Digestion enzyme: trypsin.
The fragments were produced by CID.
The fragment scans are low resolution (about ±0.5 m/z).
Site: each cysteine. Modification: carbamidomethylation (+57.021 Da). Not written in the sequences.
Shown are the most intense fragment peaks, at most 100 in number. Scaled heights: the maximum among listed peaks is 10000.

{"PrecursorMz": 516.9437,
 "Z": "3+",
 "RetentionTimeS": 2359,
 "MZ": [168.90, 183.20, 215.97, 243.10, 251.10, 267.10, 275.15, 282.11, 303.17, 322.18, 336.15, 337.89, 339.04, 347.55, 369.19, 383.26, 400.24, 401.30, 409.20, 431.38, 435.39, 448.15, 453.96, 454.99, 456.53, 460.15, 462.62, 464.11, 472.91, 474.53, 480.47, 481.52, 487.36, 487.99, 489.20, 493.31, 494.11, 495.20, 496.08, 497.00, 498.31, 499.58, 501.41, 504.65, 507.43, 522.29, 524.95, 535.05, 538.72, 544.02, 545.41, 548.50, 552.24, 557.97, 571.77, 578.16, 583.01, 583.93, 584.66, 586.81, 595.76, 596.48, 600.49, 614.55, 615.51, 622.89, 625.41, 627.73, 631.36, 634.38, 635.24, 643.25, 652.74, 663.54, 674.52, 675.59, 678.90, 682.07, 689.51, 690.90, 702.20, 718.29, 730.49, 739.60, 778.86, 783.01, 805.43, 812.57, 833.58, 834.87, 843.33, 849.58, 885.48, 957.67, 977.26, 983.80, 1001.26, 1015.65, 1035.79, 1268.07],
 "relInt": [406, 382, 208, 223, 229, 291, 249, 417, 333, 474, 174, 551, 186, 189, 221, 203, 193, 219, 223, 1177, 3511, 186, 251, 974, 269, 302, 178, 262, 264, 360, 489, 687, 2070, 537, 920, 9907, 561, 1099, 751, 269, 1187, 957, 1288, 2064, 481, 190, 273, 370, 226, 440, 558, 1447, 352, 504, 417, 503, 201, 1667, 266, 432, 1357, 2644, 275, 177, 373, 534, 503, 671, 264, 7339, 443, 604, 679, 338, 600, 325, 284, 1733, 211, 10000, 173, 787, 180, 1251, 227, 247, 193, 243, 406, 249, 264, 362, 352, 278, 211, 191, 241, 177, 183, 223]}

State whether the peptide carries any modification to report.
No, none to report.

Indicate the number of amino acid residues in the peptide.
13 residues in total.

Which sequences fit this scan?
1. APLTMEKDDILFR | 99%

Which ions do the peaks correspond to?
383.26 -> b4; 435.39 -> y3; 453.96 -> y7²⁺; 493.31 -> y12³⁺; 501.41 -> b9²⁺; 548.50 -> y4; 557.97 -> b10²⁺; 583.93 -> y9²⁺; 634.38 -> y10²⁺; 643.25 -> b6; 663.54 -> y5; 682.07 -> y11-H2O²⁺; 690.90 -> y11²⁺; 739.60 -> y12²⁺

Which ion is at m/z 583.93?
m/z 583.93 is labelled y9²⁺, which refers to the last 9 residues (MEKDDILFR), charge 2+.